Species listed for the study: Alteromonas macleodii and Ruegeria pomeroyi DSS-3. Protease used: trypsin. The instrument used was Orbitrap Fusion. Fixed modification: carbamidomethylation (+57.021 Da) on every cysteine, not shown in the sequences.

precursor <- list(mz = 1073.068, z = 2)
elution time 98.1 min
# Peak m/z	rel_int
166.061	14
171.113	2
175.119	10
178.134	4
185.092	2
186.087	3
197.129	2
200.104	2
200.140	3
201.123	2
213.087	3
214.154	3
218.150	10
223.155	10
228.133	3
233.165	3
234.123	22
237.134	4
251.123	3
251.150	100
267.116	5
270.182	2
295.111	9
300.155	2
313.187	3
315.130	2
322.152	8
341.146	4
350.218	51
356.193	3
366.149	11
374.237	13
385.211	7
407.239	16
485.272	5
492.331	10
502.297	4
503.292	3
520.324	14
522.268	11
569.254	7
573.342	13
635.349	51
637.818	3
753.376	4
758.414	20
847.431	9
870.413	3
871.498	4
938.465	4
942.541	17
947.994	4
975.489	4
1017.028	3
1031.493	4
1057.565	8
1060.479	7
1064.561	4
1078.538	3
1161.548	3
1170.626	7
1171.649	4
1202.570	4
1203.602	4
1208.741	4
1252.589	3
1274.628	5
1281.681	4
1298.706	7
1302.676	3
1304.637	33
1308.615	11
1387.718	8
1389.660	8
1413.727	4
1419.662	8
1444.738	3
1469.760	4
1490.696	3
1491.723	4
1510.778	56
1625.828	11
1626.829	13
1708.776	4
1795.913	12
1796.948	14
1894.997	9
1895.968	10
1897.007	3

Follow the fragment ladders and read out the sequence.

The precursor at m/z 1073.068, charge 2+, has a neutral mass of 2144.121 Da.

Here is the y series, read from the C-terminus and starting from water plus a proton (19.018):
y2 218.150: +199.132 = possibly A + K (order not shown)
y? 374.237: +156.087 = possibly R, or G + V (order not shown)
y? 502.297: +128.060 = Q
y? 573.342: +71.045 = A
y? 758.414: +185.072 = possibly A + N, or G + Q (order not shown)
y? 871.498: +113.084 = L/I
y? 942.541: +71.043 = A
y? 1057.565: +115.024 = D
y? 1298.706: +241.141 = possibly L/I + Q (order not shown)
y? 1413.727: +115.021 = D
y? 1510.778: +97.051 = P
y? 1795.913: +285.135 = possibly E + R, or V + W (order not shown)
y? 1894.997: +99.084 = V
Gap between the last y ion and the whole peptide (MH+): 250.13 = possibly H + L/I (order not shown)

b series, N-terminal residue first, counted from a proton (1.007):
b2 251.150: +250.143 = possibly H + L/I (order not shown)
b3 350.218: +99.068 = V
b4 407.239: +57.021 = G
b5 520.324: +113.085 = L/I
b6 635.349: +115.025 = D
b8 847.431: +212.082 = possibly D + P (order not shown)
b9 975.489: +128.058 = Q
b11 1203.602: +228.113 = possibly D + L/I, or E + V, or M + P (order not shown)
b12 1274.628: +71.026 = A
b13 1387.718: +113.090 = L/I
b14 1444.738: +57.020 = G

Between the cleavages of b 975.489 and y 1057.565, by the precursor mass: 113.08 = L/I
Between the cleavages of b 1444.738 and y 573.342, by the precursor mass: 128.06 = Q

Sequence with mass gaps: <250.143>VGLDPDQLDALGQAQ<156.087><199.132>. L stands for leucine or isoleucine, which have the same mass.

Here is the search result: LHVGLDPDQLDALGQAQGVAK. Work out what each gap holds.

Gap 250.143 -> LH (250.143)
Gap 156.087 -> GV (156.090)
Gap 199.132 -> AK (199.132)
Its calculated mass is 2144.123 Da, and the precursor gives 2144.121.

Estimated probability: 99%
Interpreted peaks: 251.150 is b2; 1510.778 is y15; 350.218 is b3; 635.349 is b6; 758.414 is y8; 942.541 is y10; 407.239 is b4; 520.324 is b5; 573.342 is y6; 374.237 is y4; 1626.829 is b16-NH3; 1795.913 is y18; 1625.828 is y16; 223.155 is a2; 492.331 is a5; 218.150 is y2; 847.431 is b8; 1894.997 is y19; 1387.718 is b13; 1057.565 is y11; 1298.706 is y13; 569.254 is int PDQLD; 485.272 is y5-NH3; 1274.628 is b12; 502.297 is y5; 871.498 is y9; 1203.602 is b11; 1064.561 is precursor-NH3^2; 237.134 is int HV; 947.994 is y19^2; 975.489 is b9; 1413.727 is y14; 1281.681 is y13-NH3; 341.146 is int PDQ; 1444.738 is b14; 637.818 is b12^2; 213.087 is int DP; 186.087 is int GQ; 200.140 is y2-H2O; 356.193 is int AQGV; 228.133 is int GVA; 300.155 is int LDA; 201.123 is y2-NH3; 171.113 is int GL; 270.182 is int VGL; 185.092 is int DP-CO; 200.104 is int QA
Looks chimeric with: MYAASMADPEGFWAEQGKR, 2+, precursor 1072.98. Ions: 175.119 is y1; 295.111 is b2; 366.149 is b3; 1078.538 is y9; 1304.637 is y11; 1419.662 is y12; 1490.696 is y13; 1708.776 is y15